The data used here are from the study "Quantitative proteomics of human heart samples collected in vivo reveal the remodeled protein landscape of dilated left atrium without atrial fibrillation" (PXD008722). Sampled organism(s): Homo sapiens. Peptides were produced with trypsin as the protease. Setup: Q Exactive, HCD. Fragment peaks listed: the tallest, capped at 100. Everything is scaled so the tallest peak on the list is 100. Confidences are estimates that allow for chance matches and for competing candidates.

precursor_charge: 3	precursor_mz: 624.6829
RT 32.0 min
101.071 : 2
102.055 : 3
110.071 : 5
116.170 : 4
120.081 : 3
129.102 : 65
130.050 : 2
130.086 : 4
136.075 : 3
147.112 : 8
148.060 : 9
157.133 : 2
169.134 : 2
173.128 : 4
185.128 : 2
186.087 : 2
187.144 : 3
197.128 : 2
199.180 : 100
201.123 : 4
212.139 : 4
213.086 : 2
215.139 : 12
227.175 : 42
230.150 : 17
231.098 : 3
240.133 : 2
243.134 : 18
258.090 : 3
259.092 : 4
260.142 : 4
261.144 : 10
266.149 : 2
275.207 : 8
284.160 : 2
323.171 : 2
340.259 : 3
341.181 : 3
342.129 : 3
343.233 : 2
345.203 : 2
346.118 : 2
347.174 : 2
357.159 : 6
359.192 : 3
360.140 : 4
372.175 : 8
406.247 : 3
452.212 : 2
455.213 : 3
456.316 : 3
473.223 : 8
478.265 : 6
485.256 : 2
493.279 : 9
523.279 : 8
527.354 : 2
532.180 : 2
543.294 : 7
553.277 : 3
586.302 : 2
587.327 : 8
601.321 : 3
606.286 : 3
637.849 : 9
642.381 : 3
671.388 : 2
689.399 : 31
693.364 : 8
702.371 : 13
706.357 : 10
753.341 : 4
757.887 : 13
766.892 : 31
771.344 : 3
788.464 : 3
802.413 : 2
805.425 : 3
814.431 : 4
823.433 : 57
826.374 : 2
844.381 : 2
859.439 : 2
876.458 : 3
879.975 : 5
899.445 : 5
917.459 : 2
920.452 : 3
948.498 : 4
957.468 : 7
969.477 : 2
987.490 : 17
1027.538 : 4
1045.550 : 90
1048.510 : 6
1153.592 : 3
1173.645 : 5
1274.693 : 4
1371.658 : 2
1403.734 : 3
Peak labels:
imm. E: 102.055
y1-H2O: 129.102
y1-NH3: 130.086
y1: 147.112
int VP-CO: 169.134
int VP: 197.128
a2: 199.180
int TK-H2O: 212.139
int ET-H2O: 213.086
int IE-CO: 215.139
b2: 227.175
int TK: 230.150
int ET: 231.098
int IE: 243.134
int PC[+57.0215]: 258.090
int EE: 259.092
int MK: 260.142
int PVS-H2O: 266.149
y2: 275.207
int PVS: 284.160
b3: 340.259
int ETK-H2O: 341.181
int EET-H2O: 342.129
y6 2+: 345.203
int SMK: 347.174
int PC[+57.0215]V: 357.159
int ETK: 359.192
int EET: 360.140
int IEE: 372.175
y3: 406.247
int IEET: 473.223
int IIEE: 485.256
y4: 493.279
y9 2+: 523.279
int PVSMK: 543.294
int PC[+57.0215]VPV: 553.277
y10 2+: 587.327
y11 2+: 637.849
y6-H2O: 671.388
y6: 689.399
y12-H2O 2+: 693.364
y12 2+: 702.371
y13-H2O 2+: 757.887
y13 2+: 766.892
y7: 788.464
y14-H2O 2+: 814.431
y14 2+: 823.433
y15 2+: 879.975
y8: 948.498
y9-H2O: 1027.538
y9: 1045.550
y10: 1173.645
y11: 1274.693
y12: 1403.734
Call: LIIEETKPC[+57.0215]VPVSMKK
Probability correct: 0.99
PTMs: carbamidomethylation on C9
Calculated monoisotopic mass: 1871.0260 Da
Protein match: Ankyrin-3 (ANK3, Q12955)
Position in protein: 4313-4328
Observed mass: 1871.027 Da
Residues whose order the peaks leave open: P11-V12